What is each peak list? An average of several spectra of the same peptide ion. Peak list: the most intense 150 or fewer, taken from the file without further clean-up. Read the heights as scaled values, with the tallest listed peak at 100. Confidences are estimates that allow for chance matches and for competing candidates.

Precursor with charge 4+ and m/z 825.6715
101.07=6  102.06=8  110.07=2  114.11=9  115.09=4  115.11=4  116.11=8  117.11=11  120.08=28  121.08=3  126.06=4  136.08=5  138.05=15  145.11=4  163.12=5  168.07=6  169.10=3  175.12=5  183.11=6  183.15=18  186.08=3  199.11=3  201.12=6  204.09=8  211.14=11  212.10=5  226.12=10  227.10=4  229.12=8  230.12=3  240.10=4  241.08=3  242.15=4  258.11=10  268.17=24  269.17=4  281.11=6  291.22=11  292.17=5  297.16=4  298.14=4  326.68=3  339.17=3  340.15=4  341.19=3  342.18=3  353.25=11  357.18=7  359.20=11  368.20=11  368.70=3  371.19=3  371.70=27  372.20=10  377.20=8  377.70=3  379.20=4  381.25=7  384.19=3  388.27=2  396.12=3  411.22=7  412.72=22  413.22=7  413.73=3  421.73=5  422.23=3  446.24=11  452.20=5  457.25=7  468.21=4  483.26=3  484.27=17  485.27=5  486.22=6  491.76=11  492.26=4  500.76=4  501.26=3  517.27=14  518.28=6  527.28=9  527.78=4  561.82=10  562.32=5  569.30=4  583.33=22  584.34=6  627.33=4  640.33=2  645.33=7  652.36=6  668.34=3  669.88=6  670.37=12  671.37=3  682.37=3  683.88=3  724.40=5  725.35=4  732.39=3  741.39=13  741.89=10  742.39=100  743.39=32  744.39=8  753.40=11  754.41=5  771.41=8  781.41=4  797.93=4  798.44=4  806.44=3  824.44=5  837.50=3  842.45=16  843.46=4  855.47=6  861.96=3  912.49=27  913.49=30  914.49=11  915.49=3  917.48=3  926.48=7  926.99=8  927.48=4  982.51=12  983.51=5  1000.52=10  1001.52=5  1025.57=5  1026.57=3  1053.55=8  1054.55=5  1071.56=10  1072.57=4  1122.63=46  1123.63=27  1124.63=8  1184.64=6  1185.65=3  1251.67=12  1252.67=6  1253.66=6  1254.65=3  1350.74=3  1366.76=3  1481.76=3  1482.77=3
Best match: [iTRAQ4plex]-GPGQVSTAASALS[Phospho]LDLQEVEPLGLPQASPSR (prob. 98%)
Mods: an iTRAQ 4-plex tag on the N-terminus and phosphorylation on S13
Elemental formula: C136[13C]3H232N38[15N]O51P
Calculated mass: 3298.6568 Da
Intensity explained: 69%
Bond coverage: 21 of 30
Protein match: Enhancer of mRNA-decapping protein 4 (Edc4, Q3UJB9)
Position in protein: 700-730
Taxon: Mus musculus
Order taken from the database: G1-Q4, S13-E18, P29-S30
Peaks accounted for: y7 742.39, y11 1122.63, y7 M+1 743.39, b9 913.49, y7++ 371.70, y9 912.49, y11 M+1 1123.63, PLG internal 268.17, b5 583.33, PL-CO internal 183.15, b4 484.27, b8 842.45, y5 517.27, b6 670.37, y12 1251.67, b10-H2O 982.51, b7-H2O 753.40, reporter 117.11, b9 M+1 914.49, y4 446.24, y3 359.20, PL internal 211.14, PQ internal 226.12, b11 1071.56, y11++ 561.82, QE internal 258.11, y7++ M+1 372.20, b10 1000.52, reporter 114.11, y7 M+2 744.39, b7 771.41, reporter 116.11, y11 M+2 1124.63, LD internal 229.12, imm. E 102.06, b11-H2O 1053.55, DLQ internal 357.18, y6 645.33, PLGL internal 381.25, b6-H2O 652.36, DLQE internal 486.22, b13-H3PO4 1253.66, LD-CO internal 201.12, b5 M+1 584.34, imm. Q 101.07, b12 1184.64, y8 855.47, y5 M+1 518.28, y12 M+1 1252.67, b10-H2O M+1 983.51, y11++ M+1 562.32, b10 M+1 1001.52, y10 1025.57, b11-H2O M+1 1054.55, b4 M+1 485.27, y1 175.12, b7-H2O M+1 754.41, AAS-H2O internal 212.10, LQ internal 242.15, cleaved tag 145.11, b8 M+1 843.46, reporter 115.11, EP internal 227.10, y7-NH3 725.35, PLG internal M+1 269.17, b11 M+1 1072.57, PQA internal 297.16, QE-H2O internal 240.10, LQE internal 371.19, EP-CO internal 199.11, y13 1350.74, b6 M+1 671.37, b15-H3PO4 M+1 1482.77, S[Phospho]LD internal 396.12, b12 M+1 1185.65, PQAS internal 384.19, b13-H3PO4 M+1 1254.65, b15-H3PO4 1481.76, AAS internal 230.12, y10 M+1 1026.57, y3-NH3 342.18, b9 M+2 915.49

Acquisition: Organism of origin: Mus musculus. How were the ions fragmented? By HCD.